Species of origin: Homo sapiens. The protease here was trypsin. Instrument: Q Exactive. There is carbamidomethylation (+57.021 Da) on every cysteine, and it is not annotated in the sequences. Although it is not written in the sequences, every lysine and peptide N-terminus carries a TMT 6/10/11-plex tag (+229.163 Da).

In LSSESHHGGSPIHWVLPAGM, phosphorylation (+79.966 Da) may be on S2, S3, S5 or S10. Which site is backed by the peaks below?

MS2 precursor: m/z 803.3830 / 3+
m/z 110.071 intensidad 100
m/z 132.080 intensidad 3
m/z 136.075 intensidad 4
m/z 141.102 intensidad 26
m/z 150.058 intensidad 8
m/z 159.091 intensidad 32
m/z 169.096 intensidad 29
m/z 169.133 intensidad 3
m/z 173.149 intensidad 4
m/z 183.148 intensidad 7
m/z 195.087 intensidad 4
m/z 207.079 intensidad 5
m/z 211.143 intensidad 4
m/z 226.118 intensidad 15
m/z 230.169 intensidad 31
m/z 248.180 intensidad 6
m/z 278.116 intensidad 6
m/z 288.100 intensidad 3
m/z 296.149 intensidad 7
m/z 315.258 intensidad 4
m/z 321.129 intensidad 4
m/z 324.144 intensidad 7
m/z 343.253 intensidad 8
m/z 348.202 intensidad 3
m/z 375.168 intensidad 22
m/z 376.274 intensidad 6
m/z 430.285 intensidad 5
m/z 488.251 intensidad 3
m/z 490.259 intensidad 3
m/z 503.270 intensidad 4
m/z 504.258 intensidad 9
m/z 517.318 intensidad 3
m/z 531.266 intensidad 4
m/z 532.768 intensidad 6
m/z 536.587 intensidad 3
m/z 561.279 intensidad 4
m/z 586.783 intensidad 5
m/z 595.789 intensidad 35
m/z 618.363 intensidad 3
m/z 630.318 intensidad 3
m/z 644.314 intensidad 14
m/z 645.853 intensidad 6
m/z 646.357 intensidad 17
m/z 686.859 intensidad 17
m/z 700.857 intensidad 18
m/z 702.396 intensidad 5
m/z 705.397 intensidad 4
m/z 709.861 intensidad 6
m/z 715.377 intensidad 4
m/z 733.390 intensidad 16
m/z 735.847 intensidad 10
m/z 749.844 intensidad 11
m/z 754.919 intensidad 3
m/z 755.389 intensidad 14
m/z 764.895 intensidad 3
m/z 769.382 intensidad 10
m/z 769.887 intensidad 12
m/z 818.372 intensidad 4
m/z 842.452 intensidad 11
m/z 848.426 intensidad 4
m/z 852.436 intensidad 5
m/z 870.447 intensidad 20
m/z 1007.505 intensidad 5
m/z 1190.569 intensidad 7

S10 bears the modification, and the peptide is LSSESHHGGS[Phospho]PIHWVLPAGM. Placement on S10 fits b7++ at 504.258, b5 at 733.390 and b6 at 870.447; placement on S5 does not. What is seen for b4 at 646.357, b5 at 733.390 and b6 at 870.447 fits S10 and does not fit S3. On the basis of b4 at 646.357, b5 at 733.390 and b6 at 870.447, the site that fits is S10, not S2.

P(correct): 99%
Annotation:
- immonium H, 110.071
- PA-CO internal, 141.102
- y1, 150.058
- immonium W, 159.091
- PA internal, 169.096
- PI-CO internal, 183.148
- HG internal, 195.087
- y2, 207.079
- PI internal, 211.143
- PAG internal, 226.118
- intact tag, 230.169
- y3, 278.116
- HW-CO internal, 296.149
- a1, 315.258
- HW internal, 324.144
- b1, 343.253
- PIH internal, 348.202
- y4, 375.168
- b2, 430.285
- y5, 488.251
- b7++, 504.258
- b3, 517.318
- b8++, 532.768
- b9++, 561.279
- b10-H3PO4++, 595.789
- a4, 618.363
- b11-H3PO4++, 644.314
- b4, 646.357
- b12-H3PO4++, 700.857
- a5, 705.397
- b5-H2O, 715.377
- b5, 733.390
- b12++, 749.844
- b13-H3PO4++, 769.382
- b13-H3PO4++ isotope, 769.887
- b13++, 818.372
- a6, 842.452
- b6-H2O, 852.436
- b6, 870.447
- b7, 1007.505
- b10-H3PO4, 1190.569